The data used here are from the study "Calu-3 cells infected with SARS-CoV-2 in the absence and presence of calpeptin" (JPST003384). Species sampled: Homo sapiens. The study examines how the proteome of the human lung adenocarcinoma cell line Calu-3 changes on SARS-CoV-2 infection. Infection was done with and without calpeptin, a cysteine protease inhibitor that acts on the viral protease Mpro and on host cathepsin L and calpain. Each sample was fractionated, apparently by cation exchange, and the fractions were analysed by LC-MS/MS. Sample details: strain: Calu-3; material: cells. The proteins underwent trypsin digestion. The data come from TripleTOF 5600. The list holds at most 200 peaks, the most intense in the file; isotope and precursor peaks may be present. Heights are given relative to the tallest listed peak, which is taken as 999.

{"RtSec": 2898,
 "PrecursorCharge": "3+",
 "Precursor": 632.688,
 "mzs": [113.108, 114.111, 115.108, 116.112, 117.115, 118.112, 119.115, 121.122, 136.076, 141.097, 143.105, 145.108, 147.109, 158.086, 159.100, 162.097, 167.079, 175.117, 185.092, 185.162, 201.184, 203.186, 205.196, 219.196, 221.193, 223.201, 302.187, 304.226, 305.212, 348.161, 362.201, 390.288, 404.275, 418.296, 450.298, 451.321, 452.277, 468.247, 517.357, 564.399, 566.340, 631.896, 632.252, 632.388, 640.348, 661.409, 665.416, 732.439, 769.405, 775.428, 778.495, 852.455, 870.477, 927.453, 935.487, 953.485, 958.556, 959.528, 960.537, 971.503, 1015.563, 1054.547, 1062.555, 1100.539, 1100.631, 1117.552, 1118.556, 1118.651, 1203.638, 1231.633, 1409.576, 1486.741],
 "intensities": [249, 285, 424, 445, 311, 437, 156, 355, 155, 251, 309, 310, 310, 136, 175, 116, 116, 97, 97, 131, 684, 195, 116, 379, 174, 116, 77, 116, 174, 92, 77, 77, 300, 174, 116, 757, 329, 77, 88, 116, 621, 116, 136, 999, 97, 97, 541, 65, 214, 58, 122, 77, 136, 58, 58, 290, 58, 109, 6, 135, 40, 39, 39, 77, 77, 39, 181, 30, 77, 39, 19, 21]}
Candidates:
1. (itraq8)-FSTETTFLVDK(itraq8) (confidence 0.99)
Modified residues: an iTRAQ 8-plex tag on the N-terminus and an iTRAQ 8-plex tag on K11
Theoretical neutral mass: 1895.0502 Da
Share of listed intensity explained: 46%
Bonds covered: 8 of 10
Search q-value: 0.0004
Organism: Homo sapiens
Measured neutral mass: 1895.042 Da
Order not fixed by the main ion series: S2-T3
Assignments: 451.321 [y1] | 566.340 [y2] | 665.416 [y3] | 778.495 [y4] | 452.277 [b1] | 640.348 [b3] | 769.405 [b4] | 971.503 [b6] | 1118.556 [b7] | 1231.633 [b8] | 852.455 [b5-H2O] | 953.485 [b6-H2O] | 1100.539 [b7-H2O] | 305.212 [intact tag] | 113.108 [tag reporter] | 114.111 [tag reporter] | 115.108 [tag reporter] | 116.112 [tag reporter] | 117.115 [tag reporter] | 118.112 [tag reporter] | 119.115 [tag reporter] | 121.122 [tag reporter]